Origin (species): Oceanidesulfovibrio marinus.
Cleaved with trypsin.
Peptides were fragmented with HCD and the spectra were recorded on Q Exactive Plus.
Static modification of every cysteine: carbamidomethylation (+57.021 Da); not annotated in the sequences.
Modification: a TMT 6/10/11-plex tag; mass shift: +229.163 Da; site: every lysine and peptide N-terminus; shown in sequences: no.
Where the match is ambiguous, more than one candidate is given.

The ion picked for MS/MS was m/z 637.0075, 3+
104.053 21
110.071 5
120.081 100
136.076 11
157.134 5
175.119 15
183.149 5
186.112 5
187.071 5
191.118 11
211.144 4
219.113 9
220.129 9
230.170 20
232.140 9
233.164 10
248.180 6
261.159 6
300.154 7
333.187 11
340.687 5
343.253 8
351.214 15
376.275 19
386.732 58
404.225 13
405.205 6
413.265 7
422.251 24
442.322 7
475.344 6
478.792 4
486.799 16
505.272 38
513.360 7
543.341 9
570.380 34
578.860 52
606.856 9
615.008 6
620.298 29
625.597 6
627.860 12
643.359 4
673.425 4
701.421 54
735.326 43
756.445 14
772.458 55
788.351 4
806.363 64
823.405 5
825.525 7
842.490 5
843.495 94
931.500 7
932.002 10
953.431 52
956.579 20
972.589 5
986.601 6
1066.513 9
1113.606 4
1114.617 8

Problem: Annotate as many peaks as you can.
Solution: 175.12: y1 | 232.14: y2 | 333.19: y3 | 404.23: y4 | 505.27: y5 | 620.30: y6 | 735.33: y7 | 806.36: y8 | 953.43: y9 | 1066.51: y10 | 343.25: b1 | 442.32: b2 | 513.36: b3 | 570.38: b4 | 701.42: b5 | 772.46: b6 | 843.50: b7 | 956.58: b8 | 788.35: y8-H2O | 673.43: a5 | 187.07: int(AD) | 191.12: int(FA-CO) | 219.11: int(FA) | 233.16: int(LF-CO) | 261.16: int(LF) | 104.05: immonium M | 120.08: immonium F | 230.17: cleaved tag

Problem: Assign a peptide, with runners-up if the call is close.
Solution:
* LVAGMAALFADDTATGR (prob. 99%)

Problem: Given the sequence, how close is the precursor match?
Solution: The error is +1.5 ppm, given a calculated m/z of 637.0065.

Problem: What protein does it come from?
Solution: DNA polymerase III subunit delta (E8L03_06665, A0ABX6NDE8), residues 344 to 360; number of other genes with the same peptide: 1.